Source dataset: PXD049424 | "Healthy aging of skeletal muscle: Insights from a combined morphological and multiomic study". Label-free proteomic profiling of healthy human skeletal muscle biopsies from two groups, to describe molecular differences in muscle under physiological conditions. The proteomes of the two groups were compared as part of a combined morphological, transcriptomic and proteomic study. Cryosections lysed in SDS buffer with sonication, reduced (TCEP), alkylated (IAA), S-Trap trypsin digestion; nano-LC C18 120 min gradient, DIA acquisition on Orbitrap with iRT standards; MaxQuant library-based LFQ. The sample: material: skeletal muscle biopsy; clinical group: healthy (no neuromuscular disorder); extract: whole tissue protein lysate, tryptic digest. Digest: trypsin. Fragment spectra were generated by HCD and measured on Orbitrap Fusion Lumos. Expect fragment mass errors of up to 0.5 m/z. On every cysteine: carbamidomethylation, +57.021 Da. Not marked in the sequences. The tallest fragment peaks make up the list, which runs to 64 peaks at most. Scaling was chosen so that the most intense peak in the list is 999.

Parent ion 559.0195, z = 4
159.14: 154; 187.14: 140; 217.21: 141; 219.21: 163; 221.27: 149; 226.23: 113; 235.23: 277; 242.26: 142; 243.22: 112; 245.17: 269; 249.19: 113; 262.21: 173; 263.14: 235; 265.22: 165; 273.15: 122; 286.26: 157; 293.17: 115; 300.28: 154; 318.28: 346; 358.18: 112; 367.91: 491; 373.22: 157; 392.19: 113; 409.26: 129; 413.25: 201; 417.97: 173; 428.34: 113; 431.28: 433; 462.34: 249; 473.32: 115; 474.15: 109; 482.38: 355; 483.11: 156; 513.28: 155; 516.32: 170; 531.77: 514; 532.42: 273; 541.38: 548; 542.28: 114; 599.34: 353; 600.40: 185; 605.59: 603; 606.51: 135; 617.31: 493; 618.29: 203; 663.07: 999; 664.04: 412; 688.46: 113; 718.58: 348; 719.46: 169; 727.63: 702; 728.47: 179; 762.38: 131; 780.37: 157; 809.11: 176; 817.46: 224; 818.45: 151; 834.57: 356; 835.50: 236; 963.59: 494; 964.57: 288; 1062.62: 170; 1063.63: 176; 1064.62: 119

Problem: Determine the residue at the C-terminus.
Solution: K = lysine.

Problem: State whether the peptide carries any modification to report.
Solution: No, there is none to report.

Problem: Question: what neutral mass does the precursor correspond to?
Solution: 2232.049 Da; that is (m/z − 1.00728) times 4.

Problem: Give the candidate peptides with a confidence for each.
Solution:
- NKDTGTYEDFVEGLRVFDK (0.90)

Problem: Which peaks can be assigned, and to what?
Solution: y11^2 663.07, y12^2 727.63, y10^2 605.59, y9^2 531.77, y8 963.59, b6 617.31, y7 834.57, y8^2 482.38, b6-H2O 599.34, y8 13C 964.57, y2-NH3 245.17, y7 13C 835.50, y7-NH3 817.46, b6 13C 618.29, b6-H2O 13C 600.40, y13^2 809.11, y2 262.21, y7^2 417.97, y9 1062.62, b5 516.32, b7 780.37, y7-NH3 13C 818.45, b7-H2O 762.38, y3 409.26, b2-NH3 226.23, y3-NH3 392.19, b3 358.18

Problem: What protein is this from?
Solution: Myosin light chain 3 (MYL3, P08590), residues 124 to 142.

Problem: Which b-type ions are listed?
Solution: b3, b5, b6 and b7.